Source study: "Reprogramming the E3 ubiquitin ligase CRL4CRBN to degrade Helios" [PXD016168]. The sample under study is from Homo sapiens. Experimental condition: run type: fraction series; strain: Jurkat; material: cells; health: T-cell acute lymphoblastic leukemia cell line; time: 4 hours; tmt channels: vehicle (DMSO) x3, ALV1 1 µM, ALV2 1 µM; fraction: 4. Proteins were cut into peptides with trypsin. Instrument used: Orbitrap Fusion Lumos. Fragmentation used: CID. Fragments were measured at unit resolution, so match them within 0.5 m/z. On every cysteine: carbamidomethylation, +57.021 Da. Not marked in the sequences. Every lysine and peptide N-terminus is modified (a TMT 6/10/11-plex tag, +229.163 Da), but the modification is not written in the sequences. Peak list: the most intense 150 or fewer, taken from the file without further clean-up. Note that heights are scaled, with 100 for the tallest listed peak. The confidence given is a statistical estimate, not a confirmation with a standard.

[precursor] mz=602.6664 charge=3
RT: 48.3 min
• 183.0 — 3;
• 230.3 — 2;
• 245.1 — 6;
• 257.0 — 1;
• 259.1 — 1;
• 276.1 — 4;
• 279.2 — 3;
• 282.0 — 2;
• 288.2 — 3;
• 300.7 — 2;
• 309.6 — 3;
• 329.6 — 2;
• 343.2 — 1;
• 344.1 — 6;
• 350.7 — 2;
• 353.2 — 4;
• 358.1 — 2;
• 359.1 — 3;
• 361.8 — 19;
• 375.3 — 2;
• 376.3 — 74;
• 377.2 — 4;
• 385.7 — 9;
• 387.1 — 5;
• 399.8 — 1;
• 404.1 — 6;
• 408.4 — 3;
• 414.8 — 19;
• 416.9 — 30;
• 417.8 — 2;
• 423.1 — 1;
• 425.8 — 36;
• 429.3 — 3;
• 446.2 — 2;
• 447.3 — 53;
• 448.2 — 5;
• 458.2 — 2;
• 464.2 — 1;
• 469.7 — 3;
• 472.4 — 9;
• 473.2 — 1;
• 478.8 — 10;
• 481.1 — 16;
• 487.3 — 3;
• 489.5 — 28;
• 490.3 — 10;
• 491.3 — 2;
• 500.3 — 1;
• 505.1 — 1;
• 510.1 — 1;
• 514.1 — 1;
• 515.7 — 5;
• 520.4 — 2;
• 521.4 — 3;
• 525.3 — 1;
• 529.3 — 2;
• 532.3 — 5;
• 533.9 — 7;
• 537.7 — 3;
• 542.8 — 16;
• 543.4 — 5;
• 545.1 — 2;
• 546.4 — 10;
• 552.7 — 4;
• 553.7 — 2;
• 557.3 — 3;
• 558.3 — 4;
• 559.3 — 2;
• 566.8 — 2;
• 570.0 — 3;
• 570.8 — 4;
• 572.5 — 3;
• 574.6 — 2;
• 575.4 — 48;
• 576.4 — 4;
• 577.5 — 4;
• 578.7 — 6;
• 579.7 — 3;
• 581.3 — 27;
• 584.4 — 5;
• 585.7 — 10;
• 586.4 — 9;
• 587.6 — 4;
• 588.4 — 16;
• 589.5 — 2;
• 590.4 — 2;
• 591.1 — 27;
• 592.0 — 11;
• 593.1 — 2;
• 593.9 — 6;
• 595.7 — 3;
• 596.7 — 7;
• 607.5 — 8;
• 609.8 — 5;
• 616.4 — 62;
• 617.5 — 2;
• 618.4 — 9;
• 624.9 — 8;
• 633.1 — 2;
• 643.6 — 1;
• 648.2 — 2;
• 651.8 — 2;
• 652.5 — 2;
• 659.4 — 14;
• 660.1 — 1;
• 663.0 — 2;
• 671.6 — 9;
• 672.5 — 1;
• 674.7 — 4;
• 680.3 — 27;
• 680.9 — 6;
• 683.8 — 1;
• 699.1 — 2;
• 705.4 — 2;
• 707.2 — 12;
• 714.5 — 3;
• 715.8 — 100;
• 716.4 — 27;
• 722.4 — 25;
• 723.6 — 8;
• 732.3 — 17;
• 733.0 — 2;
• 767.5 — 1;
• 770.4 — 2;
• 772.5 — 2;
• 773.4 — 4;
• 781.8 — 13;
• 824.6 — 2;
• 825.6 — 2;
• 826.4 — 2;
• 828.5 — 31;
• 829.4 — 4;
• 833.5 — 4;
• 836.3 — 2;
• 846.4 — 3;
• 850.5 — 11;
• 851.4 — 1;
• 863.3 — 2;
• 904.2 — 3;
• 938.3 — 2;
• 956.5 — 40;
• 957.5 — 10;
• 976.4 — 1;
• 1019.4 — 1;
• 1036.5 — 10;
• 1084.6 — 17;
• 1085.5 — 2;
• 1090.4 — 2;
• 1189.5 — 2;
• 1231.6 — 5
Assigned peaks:
376.3  y1
447.3  y2
575.4  y3
722.4  y4
361.8  y4(2+)
850.5  y5
425.8  y5(2+)
546.4  y7(2+)
732.3  y10(2+)
472.4  b2
828.5  b5
414.8  b5(2+)
956.5  b6
478.8  b6(2+)
1084.6  b7
542.8  b7(2+)
1231.6  b8
616.4  b8(2+)
680.3  b9(2+)
715.8  b10(2+)
429.3  y2-H2O
558.3  y3-NH3
572.5  a3
377.2  y1+i
448.2  y2+i
576.4  y3+i
723.6  y4+i
829.4  b5+i
851.4  y5+i
957.5  b6+i
1085.5  b7+i
ID: LEQDLQQM[+15.9949]QAK
Posterior probability: 99%
Chemical formula: C71[13C]8H134N18[15N]2O25S
Monoisotopic mass: 1804.9759 Da
Explained intensity: 54%
Observed mass: 1804.977 Da